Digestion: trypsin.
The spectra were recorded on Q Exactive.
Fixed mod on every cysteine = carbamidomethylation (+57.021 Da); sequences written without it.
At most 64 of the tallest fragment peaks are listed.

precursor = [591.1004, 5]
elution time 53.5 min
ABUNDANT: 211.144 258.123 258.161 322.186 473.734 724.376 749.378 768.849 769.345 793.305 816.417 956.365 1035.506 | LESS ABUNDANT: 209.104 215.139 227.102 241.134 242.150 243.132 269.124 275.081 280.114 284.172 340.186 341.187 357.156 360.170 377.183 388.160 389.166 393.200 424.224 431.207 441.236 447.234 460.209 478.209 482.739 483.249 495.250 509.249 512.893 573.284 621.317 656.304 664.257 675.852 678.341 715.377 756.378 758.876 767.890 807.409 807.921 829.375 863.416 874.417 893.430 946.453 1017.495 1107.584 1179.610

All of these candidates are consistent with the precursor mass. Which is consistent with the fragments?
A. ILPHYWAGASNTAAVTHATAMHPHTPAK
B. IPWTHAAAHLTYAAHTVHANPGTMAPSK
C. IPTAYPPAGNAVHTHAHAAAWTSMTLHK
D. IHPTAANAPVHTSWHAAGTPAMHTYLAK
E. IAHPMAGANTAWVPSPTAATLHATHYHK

IAHPMAGANTAWVPSPTAATLHATHYHK, listed as E.

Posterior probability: 99%
Peak assignments:
209.104  internal AH
215.139  internal TL
258.123  internal AW
284.172  y2+
322.186  b3+
357.156  internal PMAG
447.234  y3+
473.734  b10-H2O++
482.739  b10++
483.249  y13+++
495.250  y8-NH3++
509.249  b11-H2O++
621.317  b6+
675.852  y12++
678.341  b7+
715.377  y13-H2O++
724.376  y13++
749.378  b8+
756.378  y6+
758.876  y14-H2O++
767.890  y14++
807.409  y15-H2O++
816.417  y15++
863.416  b9+
893.430  y7+
946.453  b10-H2O+
1017.495  b11-H2O+
1035.506  b11+
1107.584  y9+